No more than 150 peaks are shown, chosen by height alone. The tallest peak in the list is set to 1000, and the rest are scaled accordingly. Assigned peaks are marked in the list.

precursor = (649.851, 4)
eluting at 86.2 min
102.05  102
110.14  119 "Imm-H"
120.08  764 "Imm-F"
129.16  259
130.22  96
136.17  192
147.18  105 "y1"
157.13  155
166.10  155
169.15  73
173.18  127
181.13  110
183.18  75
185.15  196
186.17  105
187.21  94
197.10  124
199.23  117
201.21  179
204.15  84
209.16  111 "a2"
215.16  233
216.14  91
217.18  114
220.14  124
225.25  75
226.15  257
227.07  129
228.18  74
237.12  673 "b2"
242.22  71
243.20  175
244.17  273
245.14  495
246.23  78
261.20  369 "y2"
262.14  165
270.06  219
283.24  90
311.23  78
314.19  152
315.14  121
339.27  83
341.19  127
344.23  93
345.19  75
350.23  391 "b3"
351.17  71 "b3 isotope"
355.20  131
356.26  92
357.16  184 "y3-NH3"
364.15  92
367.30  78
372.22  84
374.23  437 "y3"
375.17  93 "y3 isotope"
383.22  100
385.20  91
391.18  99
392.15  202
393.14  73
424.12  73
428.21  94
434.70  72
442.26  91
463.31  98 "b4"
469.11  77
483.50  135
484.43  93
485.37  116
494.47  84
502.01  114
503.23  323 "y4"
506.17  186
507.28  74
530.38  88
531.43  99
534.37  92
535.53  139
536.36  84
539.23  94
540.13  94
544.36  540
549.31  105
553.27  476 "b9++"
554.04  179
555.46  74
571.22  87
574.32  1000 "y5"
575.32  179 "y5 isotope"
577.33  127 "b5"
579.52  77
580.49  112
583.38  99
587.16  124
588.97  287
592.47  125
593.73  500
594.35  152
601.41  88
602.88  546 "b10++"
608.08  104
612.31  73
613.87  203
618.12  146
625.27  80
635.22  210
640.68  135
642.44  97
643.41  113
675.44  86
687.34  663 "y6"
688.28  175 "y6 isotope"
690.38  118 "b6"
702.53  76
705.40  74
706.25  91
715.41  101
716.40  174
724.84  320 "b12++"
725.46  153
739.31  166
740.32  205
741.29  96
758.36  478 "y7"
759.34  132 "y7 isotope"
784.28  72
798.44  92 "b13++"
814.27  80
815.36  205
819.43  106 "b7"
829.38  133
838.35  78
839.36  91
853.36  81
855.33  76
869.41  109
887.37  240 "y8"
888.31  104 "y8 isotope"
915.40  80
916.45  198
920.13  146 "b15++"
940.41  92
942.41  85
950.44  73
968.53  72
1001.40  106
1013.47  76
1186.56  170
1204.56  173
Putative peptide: VHIINLEK[+57.0215]TVPM[+15.9949]FNEALAELNK
Chance of being right: 70%

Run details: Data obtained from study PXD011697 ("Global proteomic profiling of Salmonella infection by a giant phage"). Taxonomy: Salmonella phage SPN3US. Sample conditions: material: cells; medium: M9CA medium with glucose. Digestion: trypsin. Run on Orbitrap Fusion Lumos. Fragment m/z values are accurate only to about 0.5.